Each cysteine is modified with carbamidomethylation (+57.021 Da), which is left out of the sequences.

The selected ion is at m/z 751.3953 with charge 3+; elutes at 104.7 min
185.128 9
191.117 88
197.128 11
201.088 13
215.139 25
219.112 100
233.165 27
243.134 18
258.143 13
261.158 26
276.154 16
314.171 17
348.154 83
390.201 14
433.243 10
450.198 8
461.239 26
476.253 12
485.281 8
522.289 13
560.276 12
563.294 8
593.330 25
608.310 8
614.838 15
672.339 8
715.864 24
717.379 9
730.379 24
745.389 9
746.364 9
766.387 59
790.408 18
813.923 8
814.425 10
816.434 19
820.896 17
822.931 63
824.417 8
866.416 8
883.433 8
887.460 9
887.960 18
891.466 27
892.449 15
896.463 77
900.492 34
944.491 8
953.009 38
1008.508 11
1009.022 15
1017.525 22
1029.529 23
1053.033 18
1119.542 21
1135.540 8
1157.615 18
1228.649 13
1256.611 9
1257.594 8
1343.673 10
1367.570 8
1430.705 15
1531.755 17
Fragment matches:
191.117	a2
197.128	internal LT-H2O
201.088	internal AE
215.139	internal LT
219.112	b2
233.165	internal LF-CO
243.134	internal EL
258.143	y2-H2O
261.158	internal LF
276.154	y2
314.171	internal AEL
348.154	b3
390.201	internal ELF
433.243	a4
461.239	b4
522.289	y4
593.330	y5
608.310	b5
614.838	y11^2
672.339	y12^2
715.864	y13^2
730.379	y6
745.389	precursor-H2O^3
766.387	y14^2
813.923	y15-H2O^2
814.425	y15-NH3^2
822.931	y15^2
887.460	y16-H2O^2
887.960	y16-NH3^2
891.466	b8-H2O
896.463	y16^2
900.492	y8
944.491	y17-NH3^2
953.009	y17^2
1008.508	y18-H2O^2
1009.022	y18-NH3^2
1017.525	y18^2
1029.529	y9
1053.033	y19^2
1157.615	y10
1228.649	y11
1343.673	y12
1430.705	y13
1531.755	y14
Suggested sequence: FAELFLTSDAKEGIHAFVEK
Estimated probability: 99%
Chemical formula: C105H158N24O31; Theoretical neutral mass: 2251.1525 Da; Intensity explained: 84%; Taxon: Bacillus atrophaeus; Precursor neutral mass: 2251.164 Da; Residues the ladder does not order: G13-I14, F17-V18, E19-K20

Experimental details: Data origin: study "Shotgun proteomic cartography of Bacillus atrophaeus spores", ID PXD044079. The sample is from Bacillus atrophaeus ATCC 9372. Sample details: strain: ATCC 9372; material: spores; extract: SDS-PAGE single band, trypsin digest. Protease: trypsin. Instrument: Q Exactive HF.